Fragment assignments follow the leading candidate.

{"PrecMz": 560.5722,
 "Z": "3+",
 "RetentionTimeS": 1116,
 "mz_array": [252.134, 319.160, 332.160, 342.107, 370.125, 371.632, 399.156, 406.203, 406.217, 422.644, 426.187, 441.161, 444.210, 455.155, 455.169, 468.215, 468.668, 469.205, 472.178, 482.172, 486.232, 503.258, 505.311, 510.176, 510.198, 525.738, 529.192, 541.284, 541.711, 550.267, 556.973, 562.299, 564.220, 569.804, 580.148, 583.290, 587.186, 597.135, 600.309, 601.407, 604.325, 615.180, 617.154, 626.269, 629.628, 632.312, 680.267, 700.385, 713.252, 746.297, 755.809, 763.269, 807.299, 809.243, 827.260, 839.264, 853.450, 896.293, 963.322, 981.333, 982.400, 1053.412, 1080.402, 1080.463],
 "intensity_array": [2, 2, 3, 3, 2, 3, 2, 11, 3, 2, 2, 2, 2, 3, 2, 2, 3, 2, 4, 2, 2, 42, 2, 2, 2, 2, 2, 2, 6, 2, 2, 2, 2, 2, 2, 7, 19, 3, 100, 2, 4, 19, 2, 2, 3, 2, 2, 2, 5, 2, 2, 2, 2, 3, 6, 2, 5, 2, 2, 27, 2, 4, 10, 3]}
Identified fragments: y4+ = 406.203 | y5+ +P = 503.258 | y5++ = 252.134 | y6+ +P = 600.309 | y9+ +PGV = 853.450 | b4+ = 455.155 | b5+ +C[Carbamidomethyl] = 615.180 | b7+ +PD = 827.260 | b9+ +PG = 981.333 | b10+ +V = 1080.402 | y3-NH3+ = 332.160 | y5-NH3+ = 486.232 | b7-H2O+ = 809.243 | b9-H2O+ = 963.322 | a5+ = 587.186 | internal DHC[Carbamidomethyl]P = 510.176
Best match: DSDHC[Carbamidomethyl]PDPGVPPGSSR
Assignment confidence: high, 90%
PTMs: carbamidomethylation on C5; Elemental formula: C67H102N22O27S; Theoretical neutral mass: 1678.7005 Da; Measured neutral mass: 1678.695 Da; Order taken from the database: D1-H4, P6-D7, P8-G9, G13-R16

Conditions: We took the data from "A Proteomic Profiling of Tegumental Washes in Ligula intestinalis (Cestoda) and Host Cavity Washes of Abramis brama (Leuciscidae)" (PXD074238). Experimental condition: extract: PBS wash with protease inhibitors. Digestion of the proteins employed trypsin. Acquisition was done on timsTOF Pro.